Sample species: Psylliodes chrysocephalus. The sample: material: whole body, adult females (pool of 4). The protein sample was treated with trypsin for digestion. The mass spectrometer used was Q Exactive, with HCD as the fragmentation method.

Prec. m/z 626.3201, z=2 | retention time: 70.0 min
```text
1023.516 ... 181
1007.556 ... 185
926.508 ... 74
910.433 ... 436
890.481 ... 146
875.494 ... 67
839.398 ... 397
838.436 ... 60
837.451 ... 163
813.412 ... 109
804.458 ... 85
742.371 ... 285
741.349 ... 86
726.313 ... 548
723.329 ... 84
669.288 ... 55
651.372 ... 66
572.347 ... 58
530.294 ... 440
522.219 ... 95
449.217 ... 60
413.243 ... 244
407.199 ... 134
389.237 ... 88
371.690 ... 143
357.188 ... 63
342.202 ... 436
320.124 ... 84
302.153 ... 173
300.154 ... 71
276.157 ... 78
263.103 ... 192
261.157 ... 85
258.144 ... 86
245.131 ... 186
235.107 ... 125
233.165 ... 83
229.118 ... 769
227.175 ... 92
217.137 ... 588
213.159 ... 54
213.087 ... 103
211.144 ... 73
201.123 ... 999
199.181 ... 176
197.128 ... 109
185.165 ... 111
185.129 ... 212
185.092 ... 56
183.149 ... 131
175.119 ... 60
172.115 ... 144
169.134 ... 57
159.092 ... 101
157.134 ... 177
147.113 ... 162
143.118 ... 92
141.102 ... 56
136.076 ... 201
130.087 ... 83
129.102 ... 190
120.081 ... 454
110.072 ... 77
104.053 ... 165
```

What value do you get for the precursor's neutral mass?
That works out to 1250.626 Da: (m/z − 1.00728) × 2.

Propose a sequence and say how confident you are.
DIIAIGFDMEK
ID confidence: near certain, 99%
Next best: none

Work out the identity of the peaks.
201.123 (a2); 229.118 (b2); 726.313 (y6); 120.081 (immonium F); 342.202 (b3); 910.433 (y8); 839.398 (y7); 413.243 (b4); 185.129 (int. IA); 263.103 (int. FD); 129.102 (y1-18); 1023.516 (y9); 157.134 (int. IA-28); 199.181 (int. II-28); 104.053 (immonium M); 147.113 (y1); 407.199 (y3); 235.107 (int. FD-28); 522.219 (y4); 227.175 (int. II); 258.144 (y2-18); 320.124 (int. GFD); 130.087 (y1-17); 276.157 (y2); 669.288 (y5)